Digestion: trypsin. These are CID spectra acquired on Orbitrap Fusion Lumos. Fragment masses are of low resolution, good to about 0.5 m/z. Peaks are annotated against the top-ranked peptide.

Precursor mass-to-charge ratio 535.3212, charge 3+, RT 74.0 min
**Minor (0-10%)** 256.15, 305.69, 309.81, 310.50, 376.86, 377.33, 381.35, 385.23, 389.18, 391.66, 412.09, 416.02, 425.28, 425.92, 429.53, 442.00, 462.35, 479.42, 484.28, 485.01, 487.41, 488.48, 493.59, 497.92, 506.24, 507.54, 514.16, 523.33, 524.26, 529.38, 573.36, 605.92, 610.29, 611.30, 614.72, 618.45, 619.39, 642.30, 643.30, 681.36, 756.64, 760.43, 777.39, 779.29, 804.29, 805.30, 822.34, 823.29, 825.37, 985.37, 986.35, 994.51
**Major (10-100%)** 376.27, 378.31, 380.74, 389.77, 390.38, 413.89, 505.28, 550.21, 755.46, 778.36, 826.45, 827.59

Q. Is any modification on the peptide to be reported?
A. Yes, the peptide carries a TMT 6/10/11-plex tag on the N-terminus, oxidation on M10 and a TMT 6/10/11-plex tag on K11.

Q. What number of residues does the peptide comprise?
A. The peptide has 11 residues.

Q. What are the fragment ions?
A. 305.69 = y_3(2+), 376.27 = y_1, 378.31 = b_5(2+), 380.74 = y_5-H2O(2+), 389.77 = y_5(2+), 413.89 = b_6(2+), 425.28 = y_6(2+), 462.35 = b_7(2+), 497.92 = b_8(2+), 505.28 = y_2-H2O, 523.33 = y_2, 524.26 = y_2 iso1, 605.92 = b_10-H2O(2+), 610.29 = y_3, 611.30 = y_3 iso1, 642.30 = b_4, 643.30 = b_4 iso1, 681.36 = y_4, 755.46 = b_5, 756.64 = b_5 iso1, 778.36 = y_5, 779.29 = y_5 iso1, 826.45 = b_6, 827.59 = b_6 iso1

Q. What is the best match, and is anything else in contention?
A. (tmt)-EIVALAPASM(ox)K(tmt)
Conf.: 0.99

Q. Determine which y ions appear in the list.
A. y1, y2, y3, y4, y5 and y6.

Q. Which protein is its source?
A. Actin (C5HIF7), residues 239 to 249.

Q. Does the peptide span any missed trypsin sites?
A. Missed cleavages: none.